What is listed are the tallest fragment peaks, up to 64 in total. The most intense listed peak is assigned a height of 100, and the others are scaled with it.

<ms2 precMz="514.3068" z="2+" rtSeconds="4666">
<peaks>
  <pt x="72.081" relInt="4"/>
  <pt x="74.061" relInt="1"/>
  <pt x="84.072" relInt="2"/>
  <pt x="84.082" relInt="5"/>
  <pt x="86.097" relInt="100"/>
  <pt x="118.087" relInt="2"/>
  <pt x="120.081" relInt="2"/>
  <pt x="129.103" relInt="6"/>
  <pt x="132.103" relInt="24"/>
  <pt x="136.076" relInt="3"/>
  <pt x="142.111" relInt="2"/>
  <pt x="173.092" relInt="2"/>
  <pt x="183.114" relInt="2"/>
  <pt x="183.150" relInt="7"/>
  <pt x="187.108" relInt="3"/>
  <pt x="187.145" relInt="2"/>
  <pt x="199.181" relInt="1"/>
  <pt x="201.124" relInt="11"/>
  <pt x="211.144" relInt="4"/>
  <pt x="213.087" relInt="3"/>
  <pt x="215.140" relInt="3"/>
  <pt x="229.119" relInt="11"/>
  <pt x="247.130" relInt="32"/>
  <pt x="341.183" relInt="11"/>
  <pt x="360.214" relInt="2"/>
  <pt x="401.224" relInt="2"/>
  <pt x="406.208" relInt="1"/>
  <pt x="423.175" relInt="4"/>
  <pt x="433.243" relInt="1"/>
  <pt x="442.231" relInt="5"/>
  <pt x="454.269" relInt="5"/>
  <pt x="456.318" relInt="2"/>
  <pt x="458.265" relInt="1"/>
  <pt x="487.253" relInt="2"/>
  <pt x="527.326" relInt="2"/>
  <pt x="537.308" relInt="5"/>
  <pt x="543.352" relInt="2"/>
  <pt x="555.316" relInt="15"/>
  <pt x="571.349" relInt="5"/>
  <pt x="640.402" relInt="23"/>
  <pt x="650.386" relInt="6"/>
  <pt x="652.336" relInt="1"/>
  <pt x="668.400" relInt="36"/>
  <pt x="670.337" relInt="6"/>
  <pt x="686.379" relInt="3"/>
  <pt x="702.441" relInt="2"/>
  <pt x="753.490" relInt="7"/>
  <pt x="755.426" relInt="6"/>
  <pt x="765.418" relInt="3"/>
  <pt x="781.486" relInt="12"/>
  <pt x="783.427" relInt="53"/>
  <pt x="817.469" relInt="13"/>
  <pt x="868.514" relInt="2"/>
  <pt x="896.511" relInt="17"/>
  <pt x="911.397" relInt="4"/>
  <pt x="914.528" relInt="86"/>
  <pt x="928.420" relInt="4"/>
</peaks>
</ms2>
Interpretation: LPDKTLIDL
Confidence: 99%
Modified residues: none | Molecular formula: C47H82N10O15 | Monoisotopic mass: 1026.5961 Da | Explained intensity: 76% | Order not fixed by the main ion series: none
Annotation: 74.06 is Imm-T | 84.08 is Imm-K-NH3 | 86.10 is Imm-L/I | 132.10 is y_1 | 183.15 is a_2 | 187.15 is internal TL-CO | 211.14 is b_2 | 213.09 is internal PD | 215.14 is internal TL | 229.12 is y_2-H2O | 247.13 is y_2 | 341.18 is internal PDK | 360.21 is y_3 | 442.23 is internal PDKT | 454.27 is b_4 | 456.32 is internal KTLI | 458.27 is internal DKTL | 537.31 is b_5-H2O | 555.32 is b_5 | 640.40 is a_6 | 650.39 is b_6-H2O | 668.40 is b_6 | 702.44 is y_6 | 753.49 is a_7 | 781.49 is b_7 | 817.47 is y_7 | 868.51 is a_8 | 896.51 is b_8 | 914.53 is y_8

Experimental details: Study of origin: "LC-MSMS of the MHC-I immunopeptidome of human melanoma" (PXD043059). The sample derives from Homo sapiens. Tissue or cell lysis in CHAPS buffer, MHC I immunoprecipitation with W6/32 antibody beads, acid elution, C18 stage-tip peptide isolation; nanoLC-MS/MS on Orbitrap (Q Exactive HF / HF-X), positive mode, data-dependent acquisition. Sample conditions: extract: MHC class I immunoprecipitated peptides. No protease step here; the peptides were measured undigested.